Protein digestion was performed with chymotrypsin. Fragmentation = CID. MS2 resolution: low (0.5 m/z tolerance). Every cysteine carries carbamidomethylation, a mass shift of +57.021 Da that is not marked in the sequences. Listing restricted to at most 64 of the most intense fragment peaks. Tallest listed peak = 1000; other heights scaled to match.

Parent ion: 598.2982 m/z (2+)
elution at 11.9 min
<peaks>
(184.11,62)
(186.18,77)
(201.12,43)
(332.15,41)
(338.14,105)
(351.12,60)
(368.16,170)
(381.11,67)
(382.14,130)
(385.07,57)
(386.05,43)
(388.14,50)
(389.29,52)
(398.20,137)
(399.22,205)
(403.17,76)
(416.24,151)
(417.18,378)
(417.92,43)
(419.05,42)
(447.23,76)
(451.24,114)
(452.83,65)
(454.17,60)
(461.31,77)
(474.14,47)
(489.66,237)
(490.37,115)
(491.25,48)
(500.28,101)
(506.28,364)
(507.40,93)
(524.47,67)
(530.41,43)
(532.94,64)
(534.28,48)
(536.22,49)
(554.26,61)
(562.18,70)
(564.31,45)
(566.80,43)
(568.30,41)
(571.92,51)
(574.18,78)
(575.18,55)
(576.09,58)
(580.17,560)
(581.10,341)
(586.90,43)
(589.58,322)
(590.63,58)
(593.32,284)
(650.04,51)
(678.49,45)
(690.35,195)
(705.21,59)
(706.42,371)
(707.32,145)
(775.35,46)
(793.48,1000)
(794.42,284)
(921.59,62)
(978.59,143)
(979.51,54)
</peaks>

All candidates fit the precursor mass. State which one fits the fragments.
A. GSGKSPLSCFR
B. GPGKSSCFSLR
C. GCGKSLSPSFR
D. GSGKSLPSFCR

C, GCGKSLSPSFR. b and y ions matched: 1 for A, 2 for B, 11 for C and 2 for D.

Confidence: 0.99
Assigned peaks: 793.48 -> y_7+; 706.42 -> y_6+; 506.28 -> y_4+; 589.58 -> p-H2O++; 593.32 -> y_5+; 794.42 -> y_7+ isotope; 489.66 -> y_9++; 690.35 -> b_7+; 707.32 -> y_6+ isotope; 978.59 -> y_9+; 507.40 -> y_4+ isotope; 461.31 -> y_8++; 403.17 -> b_4+; 921.59 -> y_8+; 979.51 -> y_9+ isotope; 775.35 -> y_7-H2O+